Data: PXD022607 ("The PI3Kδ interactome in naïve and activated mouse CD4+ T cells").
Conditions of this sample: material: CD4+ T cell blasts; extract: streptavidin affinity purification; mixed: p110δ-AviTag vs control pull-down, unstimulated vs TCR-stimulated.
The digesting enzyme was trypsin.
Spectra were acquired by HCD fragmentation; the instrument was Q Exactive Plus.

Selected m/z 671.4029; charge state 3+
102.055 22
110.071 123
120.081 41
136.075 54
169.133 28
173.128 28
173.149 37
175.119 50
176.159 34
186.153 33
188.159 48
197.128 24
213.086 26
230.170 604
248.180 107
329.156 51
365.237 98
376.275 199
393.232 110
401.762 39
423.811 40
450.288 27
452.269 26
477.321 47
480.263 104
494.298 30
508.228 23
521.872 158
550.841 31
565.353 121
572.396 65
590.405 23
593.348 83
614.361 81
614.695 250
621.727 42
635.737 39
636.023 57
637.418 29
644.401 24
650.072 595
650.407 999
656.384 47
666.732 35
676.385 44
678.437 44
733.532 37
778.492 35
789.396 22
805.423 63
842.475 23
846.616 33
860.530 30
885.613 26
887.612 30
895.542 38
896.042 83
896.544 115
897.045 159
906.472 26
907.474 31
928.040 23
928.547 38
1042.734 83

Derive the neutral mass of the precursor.
Subtract 1.00728 from the m/z and multiply the result by 3: 2011.187 Da.

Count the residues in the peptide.
Length: 11 residues.

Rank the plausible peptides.
- (+229.16)-YSIM(+15.99)ETPVLK(+229.16)K(+229.16) | high

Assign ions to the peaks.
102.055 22 immonium E
110.071 123 n/a
120.081 41 n/a
136.075 54 immonium Y
169.133 28 n/a
173.128 28 n/a
173.149 37 n/a
175.119 50 n/a
176.159 34 n/a
186.153 33 n/a
188.159 48 n/a
197.128 24 n/a
213.086 26 n/a
230.170 604 whole tag
248.180 107 n/a
329.156 51 n/a
365.237 98 a1
376.275 199 y1
393.232 110 b1
401.762 39 n/a
423.811 40 y3++
450.288 27 n/a
452.269 26 a2
477.321 47 n/a
480.263 104 b2
494.298 30 n/a
508.228 23 n/a
521.872 158 y5++
550.841 31 n/a
565.353 121 a3
572.396 65 y6++
590.405 23 n/a
593.348 83 b3
614.361 81 n/a
614.695 250 n/a
621.727 42 n/a
635.737 39 n/a
636.023 57 n/a
637.418 29 n/a
644.401 24 n/a
650.072 595 precursor-CH4SO+++
650.407 999 precursor-CH4SO+++ isotope
656.384 47 n/a
666.732 35 n/a
676.385 44 b4-CH4SO
678.437 44 n/a
733.532 37 y2
778.492 35 n/a
789.396 22 n/a
805.423 63 b5-CH4SO
842.475 23 n/a
846.616 33 y3
860.530 30 n/a
885.613 26 n/a
887.612 30 n/a
895.542 38 n/a
896.042 83 n/a
896.544 115 n/a
897.045 159 n/a
906.472 26 b6-CH4SO
907.474 31 n/a
928.040 23 n/a
928.547 38 n/a
1042.734 83 y5

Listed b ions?
b1, b2 and b3.